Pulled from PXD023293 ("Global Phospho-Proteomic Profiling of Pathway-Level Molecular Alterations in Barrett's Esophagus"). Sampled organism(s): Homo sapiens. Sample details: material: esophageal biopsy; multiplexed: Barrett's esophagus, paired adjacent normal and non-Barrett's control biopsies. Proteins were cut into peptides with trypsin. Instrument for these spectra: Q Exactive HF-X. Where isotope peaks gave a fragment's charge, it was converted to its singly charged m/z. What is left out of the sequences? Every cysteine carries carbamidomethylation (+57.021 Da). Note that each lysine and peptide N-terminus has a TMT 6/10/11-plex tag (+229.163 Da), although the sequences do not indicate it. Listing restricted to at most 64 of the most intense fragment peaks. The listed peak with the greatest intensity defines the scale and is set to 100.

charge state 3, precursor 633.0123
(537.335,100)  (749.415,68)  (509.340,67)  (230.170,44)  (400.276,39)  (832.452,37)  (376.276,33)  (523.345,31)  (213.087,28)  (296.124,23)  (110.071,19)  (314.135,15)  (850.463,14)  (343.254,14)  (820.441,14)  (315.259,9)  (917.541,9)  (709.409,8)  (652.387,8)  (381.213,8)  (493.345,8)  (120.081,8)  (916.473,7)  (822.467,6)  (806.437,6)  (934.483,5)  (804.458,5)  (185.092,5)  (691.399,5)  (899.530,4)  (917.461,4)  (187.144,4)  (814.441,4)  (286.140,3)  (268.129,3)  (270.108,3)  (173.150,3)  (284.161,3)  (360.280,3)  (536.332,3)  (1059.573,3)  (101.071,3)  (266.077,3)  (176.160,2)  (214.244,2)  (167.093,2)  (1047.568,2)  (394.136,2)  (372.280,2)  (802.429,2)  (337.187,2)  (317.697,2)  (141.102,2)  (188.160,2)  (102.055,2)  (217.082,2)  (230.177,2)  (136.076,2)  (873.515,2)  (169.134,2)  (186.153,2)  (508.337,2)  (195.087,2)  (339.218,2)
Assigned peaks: 102.055 Imm-E | 110.071 Imm-H | 120.081 Imm-F | 167.093 internal-GH-CO | 185.092 internal-PD-CO | 195.087 internal-GH | 213.087 internal-PD | 217.082 internal-DT | 230.170 cleaved tag | 296.124 internal-PDT-H2O | 314.135 internal-PDT | 315.259 a1+ | 317.697 b4++ | 343.254 b1+ | 372.280 a2+ | 376.276 y1+ | 400.276 b2+ | 509.340 a3+ | 523.345 y2+ | 537.335 b3+ | 652.387 y3+ | 691.399 y4-H2O+ | 709.409 y4+ | 749.415 b5+ | 802.429 y5-H2O+ | 820.441 y5+ | 822.467 a6+ | 832.452 b6-H2O+ | 850.463 b6+ | 916.473 y6-H2O+ | 917.461 y6-NH3+ | 934.483 y6+ | 1047.568 y7+ | 1059.573 b8-H2O+
Rank 1: LGHPDTLNQ(-17.03)GEFK 60% or LGHPDTLN(-17.03)QGEFK 15%
Observed mass: 1896.015 Da